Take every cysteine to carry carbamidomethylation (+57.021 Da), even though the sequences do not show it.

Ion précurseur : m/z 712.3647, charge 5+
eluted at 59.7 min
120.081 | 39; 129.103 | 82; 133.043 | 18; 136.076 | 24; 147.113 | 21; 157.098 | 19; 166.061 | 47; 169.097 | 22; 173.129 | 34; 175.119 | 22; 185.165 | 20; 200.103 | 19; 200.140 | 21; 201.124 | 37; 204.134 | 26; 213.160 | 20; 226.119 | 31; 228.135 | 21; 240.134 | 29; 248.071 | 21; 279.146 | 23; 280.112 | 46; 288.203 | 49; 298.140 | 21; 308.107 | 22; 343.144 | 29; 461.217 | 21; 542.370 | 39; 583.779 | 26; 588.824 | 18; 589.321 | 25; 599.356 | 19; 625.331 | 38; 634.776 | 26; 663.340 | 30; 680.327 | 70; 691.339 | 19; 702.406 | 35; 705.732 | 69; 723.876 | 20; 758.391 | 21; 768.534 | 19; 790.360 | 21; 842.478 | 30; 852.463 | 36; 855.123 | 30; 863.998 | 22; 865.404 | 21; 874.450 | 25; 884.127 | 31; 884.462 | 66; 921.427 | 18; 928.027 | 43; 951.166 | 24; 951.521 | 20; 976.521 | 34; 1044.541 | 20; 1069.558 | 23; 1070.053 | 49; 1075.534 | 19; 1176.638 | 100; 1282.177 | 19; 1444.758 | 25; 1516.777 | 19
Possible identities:
1. LSCFAQTVSPAEKWSVHIAMHPQVNIYSVTR selected as M+1 (0.90)
Mods: only the fixed ones
Calculated mass: 3555.7755 Da
Share of listed intensity explained: 42%
Bonds covered: 13 of 30
From protein: Fascin (FSCN1, Q16658)
Position in protein: 119-149
Taxon: Homo sapiens
Neutral mass: 3556.787 Da (M+1 peak)
Labelled peaks: imm. F (120.08), imm. C(cam) (133.04), imm. Y (136.08), a2 (173.13), y1 (175.12), b2 (201.12), int. PAE (298.14), b3-H2O (343.14), y10(2+) (588.82), y15(3+) (589.32), y5 (625.33), y13(2+) (758.39), b7-H2O (790.36), y7 (852.46), y22(3+) (855.12), y15-H2O(2+) (874.45), y23(3+) (884.13), y23(3+) isotope (884.46), y8 (951.52), y17(2+) (976.52), y18(2+) (1069.56), y18(2+) isotope (1070.05), y10 (1176.64), y22(2+) (1282.18), y12 (1444.76), y27-NH3(2+) (1516.78)

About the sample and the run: Species of origin: Homo sapiens. Recorded for this sample: clinical group: histologically normal; time: fetal; material: ovary; extract: basic reversed-phase peptide fractionation; method: basic reversed-phase fractionation, LTQ Orbitrap Elite; fraction: 03. Protein cleavage by trypsin. Dissociation method: HCD.